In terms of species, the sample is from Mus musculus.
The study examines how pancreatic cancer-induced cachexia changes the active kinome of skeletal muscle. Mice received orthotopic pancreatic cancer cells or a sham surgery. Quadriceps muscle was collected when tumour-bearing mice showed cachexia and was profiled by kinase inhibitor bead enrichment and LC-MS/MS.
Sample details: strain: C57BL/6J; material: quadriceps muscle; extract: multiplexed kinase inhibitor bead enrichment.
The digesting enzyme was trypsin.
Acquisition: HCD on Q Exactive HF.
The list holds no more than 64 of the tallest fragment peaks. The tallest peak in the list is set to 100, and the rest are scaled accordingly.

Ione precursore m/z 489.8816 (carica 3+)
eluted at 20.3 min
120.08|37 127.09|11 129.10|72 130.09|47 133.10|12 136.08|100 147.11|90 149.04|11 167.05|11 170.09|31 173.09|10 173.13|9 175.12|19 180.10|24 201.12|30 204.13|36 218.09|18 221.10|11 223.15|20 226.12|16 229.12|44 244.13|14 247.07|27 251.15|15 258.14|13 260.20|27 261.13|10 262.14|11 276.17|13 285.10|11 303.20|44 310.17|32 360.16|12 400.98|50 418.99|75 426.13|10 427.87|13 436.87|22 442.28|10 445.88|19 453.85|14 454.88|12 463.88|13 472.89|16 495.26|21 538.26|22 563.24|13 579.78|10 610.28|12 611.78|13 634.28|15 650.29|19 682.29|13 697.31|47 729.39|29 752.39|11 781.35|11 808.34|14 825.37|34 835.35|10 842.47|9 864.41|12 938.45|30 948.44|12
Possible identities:
- NMM[Oxidation]HIQSDNAYK: 95%
- NM[Oxidation]MHIQSDNAYK: 5%
PTMs: oxidation on M3 | Theoretical neutral mass: 1466.6282 Da | Mass error: -3.6 ppm | Explained intensity: 38% | Cleavages seen: 9 of 11 | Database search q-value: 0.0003 | Source protein: Nebulin (Neb, A0A571BF58) | Residues: 1177-1188 | Protein's organism: Mus musculus | Precursor neutral mass: 1466.623 Da | Order not fixed by the main ion series: N1-M2, N9-A10
Peaks accounted for, taking the likeliest candidate:
* 129.10 = y1-H2O
* 130.09 = y1-NH3
* 136.08 = imm(Y)
* 147.11 = y1
* 218.09 = a2
* 310.17 = y2
* 495.26 = y4
* 538.26 = y9++
* 579.78 = y10-CH4SO++
* 610.28 = y5
* 611.78 = y10++
* 697.31 = y6
* 808.34 = y7-NH3
* 825.37 = y7
* 938.45 = y8